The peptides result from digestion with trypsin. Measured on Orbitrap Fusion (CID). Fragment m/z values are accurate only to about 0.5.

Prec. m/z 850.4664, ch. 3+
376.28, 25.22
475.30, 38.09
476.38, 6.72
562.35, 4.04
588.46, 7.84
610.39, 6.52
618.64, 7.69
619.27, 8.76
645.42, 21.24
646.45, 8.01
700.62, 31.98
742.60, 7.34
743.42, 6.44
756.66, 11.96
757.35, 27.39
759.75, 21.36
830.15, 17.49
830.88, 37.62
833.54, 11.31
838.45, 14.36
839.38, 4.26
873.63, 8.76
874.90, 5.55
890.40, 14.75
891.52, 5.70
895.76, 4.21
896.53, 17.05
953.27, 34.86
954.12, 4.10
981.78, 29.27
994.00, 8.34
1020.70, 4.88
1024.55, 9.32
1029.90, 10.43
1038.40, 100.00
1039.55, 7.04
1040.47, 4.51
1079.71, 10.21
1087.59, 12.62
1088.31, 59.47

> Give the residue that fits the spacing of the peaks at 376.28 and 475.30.
They sit 99.02 apart, and that matches valine (V) (residue mass 99.07).

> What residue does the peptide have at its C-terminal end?
Lysine (K)

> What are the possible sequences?
* [+229.1629]-HSGVPATDEIYLFMNGIVK[+229.1629] | 99%

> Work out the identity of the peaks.
1038.40 -> b17(2+); 475.30 -> y2; 830.88 -> b13(2+); 953.27 -> b15(2+); 700.62 -> b11(2+); 981.78 -> b16(2+); 757.35 -> b12(2+); 376.28 -> y1; 645.42 -> y4; 890.40 -> y6; 1087.59 -> b18(2+); 619.27 -> b10(2+); 646.45 -> y4 iso1; 588.46 -> y3; 476.38 -> y2 iso1; 610.39 -> b4; 891.52 -> y6 iso1; 562.35 -> b9(2+)

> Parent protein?
G-patch domain protein (PAPYR_7847, A0ABQ8UC12), residues 1475 to 1493.

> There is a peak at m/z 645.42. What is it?
At m/z 645.42 the ion is y4, which denotes the last 4 residues (GIVK), charge 1+.

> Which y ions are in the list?
y1, y2, y3, y4 and y6.